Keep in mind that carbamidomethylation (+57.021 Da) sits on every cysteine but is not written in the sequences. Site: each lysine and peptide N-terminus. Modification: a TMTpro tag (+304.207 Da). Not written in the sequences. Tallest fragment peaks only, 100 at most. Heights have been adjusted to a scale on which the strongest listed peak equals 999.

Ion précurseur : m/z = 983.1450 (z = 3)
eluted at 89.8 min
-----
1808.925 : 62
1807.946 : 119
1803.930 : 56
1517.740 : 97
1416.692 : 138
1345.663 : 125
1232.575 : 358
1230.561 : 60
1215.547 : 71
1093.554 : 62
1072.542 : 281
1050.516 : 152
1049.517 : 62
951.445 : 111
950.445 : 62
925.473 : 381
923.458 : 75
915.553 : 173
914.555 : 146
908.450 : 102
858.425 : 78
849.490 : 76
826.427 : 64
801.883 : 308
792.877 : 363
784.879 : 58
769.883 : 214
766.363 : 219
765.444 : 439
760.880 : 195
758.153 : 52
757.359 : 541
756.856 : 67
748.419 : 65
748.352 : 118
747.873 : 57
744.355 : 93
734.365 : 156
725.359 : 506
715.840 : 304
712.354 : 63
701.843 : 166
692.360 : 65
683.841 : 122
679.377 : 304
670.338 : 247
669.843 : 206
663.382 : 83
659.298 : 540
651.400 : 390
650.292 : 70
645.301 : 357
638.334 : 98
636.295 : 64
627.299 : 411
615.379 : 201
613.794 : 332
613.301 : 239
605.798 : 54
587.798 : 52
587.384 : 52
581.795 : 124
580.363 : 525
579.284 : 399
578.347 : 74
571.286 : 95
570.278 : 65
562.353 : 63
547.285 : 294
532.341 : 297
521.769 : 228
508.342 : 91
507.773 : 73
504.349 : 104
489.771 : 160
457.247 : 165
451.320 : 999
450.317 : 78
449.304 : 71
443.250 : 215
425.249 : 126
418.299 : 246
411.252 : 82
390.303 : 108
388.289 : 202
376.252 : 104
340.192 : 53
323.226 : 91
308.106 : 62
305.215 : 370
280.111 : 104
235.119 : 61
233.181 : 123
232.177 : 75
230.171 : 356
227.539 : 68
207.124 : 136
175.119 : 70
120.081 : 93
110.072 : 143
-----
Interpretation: INM(ox)PHEDCITALCFCNAEK
Posterior probability: 99%
Modifications: oxidation on M3
Calculated monoisotopic mass: 2946.3993 Da
Precursor error: +4.7 ppm
Matched intensity: 55%
Protein: WD repeat-containing protein 75 (WDR75, Q8IWA0)
Location: 437-455
Protein's organism: Homo sapiens
Precursor neutral mass: 2946.413 Da
Order not fixed by the main ion series: P4-H5
Marked peaks: 451.320 y1, 757.359 b10-H2O++, 659.298 b8++, 580.363 y2, 765.444 y4, 579.284 b7++, 651.400 y3, 925.473 y5, 305.215 intact tag, 792.877 b11-H2O++, 1232.575 y7, 801.883 b11++, 679.377 b3, 715.840 b9++, 532.341 b2, 1072.542 y6, 418.299 b1, 521.769 b6++, 766.363 b10++, 615.379 b3-CH4SO, 457.247 b5++, 110.072 immonium H, 1416.692 y9, 207.124 PH-CO internal, 1345.663 y8, 390.303 a1, 280.111 CF-CO internal, 504.349 a2, 908.450 y5-NH3, 1517.740 y10, 120.081 immonium F, 858.425 b12++, 849.490 b5-CH4SO, 1215.547 y7-NH3, 650.292 b8-H2O++, 748.419 y4-NH3, 570.278 b7-H2O++, 562.353 y2-H2O, 1093.554 b7-CH4SO, 308.106 CF internal, 235.119 PH internal

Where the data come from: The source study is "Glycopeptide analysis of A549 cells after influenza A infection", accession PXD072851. Sample conditions: organism: Homo sapiens; influenza A virus; strain: A549; material: cells; fraction: F13. The protease here was trypsin. Ion dissociation was performed by HCD.